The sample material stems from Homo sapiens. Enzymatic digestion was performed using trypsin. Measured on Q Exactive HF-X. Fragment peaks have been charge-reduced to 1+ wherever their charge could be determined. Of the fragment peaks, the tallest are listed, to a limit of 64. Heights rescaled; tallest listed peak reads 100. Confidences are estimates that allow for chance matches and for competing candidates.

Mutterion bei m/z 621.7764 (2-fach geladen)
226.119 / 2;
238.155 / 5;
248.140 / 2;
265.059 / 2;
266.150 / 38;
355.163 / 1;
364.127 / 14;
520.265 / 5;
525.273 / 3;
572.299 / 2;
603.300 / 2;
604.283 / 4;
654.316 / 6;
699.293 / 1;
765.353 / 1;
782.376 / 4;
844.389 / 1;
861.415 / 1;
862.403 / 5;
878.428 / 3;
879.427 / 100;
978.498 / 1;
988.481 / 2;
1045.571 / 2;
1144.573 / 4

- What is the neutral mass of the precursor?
  1241.538 Da. Working: subtract the proton mass 1.00728 from the m/z, then multiply by 2.

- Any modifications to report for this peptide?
  Yes: phosphorylation on S1 and a heavy SILAC label on R10.

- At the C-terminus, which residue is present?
  Arginine, written R.

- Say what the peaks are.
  {"525.273": "y4", "654.316": "y5", "782.376": "y6", "879.427": "y7", "978.498": "y8", "265.059": "b2", "364.127": "b3", "765.353": "y6-NH3", "861.415": "y7-H2O", "862.403": "y7-NH3", "266.150": "b3-H3PO4", "226.119": "int. PQ", "355.163": "int. PQE", "699.293": "int. PQESQE"}

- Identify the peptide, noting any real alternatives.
  S[Phospho]PVPQESQER[Label:13C(6)] - 99%

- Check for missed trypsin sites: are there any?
  Missed sites: 0.

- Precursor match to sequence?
  Calculation gives m/z 621.7765, hence an error of -0.2 ppm.

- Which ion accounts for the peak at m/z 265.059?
  The signal at m/z 265.059 is annotated b2: the first 2 residues (SP), charge 1+.

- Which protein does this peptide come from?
  Zinc finger protein with KRAB and SCAN domains 8 (ZKSCAN8, Q15776), residues 177 to 186.